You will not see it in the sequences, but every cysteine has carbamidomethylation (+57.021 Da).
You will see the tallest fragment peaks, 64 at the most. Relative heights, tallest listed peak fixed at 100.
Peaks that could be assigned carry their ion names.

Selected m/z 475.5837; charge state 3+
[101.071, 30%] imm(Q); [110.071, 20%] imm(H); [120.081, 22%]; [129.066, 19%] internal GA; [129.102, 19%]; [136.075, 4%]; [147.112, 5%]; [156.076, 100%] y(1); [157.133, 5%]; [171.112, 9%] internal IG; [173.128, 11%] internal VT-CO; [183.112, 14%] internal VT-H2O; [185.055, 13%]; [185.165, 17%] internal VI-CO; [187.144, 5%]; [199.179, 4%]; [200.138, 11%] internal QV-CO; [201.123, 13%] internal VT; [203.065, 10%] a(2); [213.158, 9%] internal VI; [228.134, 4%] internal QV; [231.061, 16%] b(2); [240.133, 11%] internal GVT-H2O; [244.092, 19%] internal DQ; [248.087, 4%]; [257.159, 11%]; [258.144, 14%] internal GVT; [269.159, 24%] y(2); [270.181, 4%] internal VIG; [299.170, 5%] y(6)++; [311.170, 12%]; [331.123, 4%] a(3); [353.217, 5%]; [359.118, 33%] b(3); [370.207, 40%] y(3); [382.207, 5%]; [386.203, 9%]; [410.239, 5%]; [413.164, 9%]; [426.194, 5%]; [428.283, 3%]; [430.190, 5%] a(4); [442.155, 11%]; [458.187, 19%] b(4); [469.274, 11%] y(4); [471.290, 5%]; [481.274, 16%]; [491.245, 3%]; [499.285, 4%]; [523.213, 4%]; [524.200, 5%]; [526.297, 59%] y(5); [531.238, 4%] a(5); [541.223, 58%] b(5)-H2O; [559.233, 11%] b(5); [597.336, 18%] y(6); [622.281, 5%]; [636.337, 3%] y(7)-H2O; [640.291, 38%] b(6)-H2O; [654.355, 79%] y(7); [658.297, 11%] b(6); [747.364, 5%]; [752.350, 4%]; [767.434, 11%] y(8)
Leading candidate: DDQVTVIGAGVTLH
Confidence in the match: almost certain
Runners-up: none
Modified residues: none; Theoretical neutral mass: 1423.7307 Da; Error: -1.0 ppm; Taxon: Homo sapiens; Neutral mass: 1423.729 Da; Residues the ladder does not order: none

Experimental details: Sample source (organism): Homo sapiens. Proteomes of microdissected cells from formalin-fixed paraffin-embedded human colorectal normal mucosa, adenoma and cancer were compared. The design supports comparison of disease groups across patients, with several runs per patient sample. Sample details: material: colorectal tissue, microdissected cells (FFPE); clinical group: normal mucosa. The fragments were produced by HCD.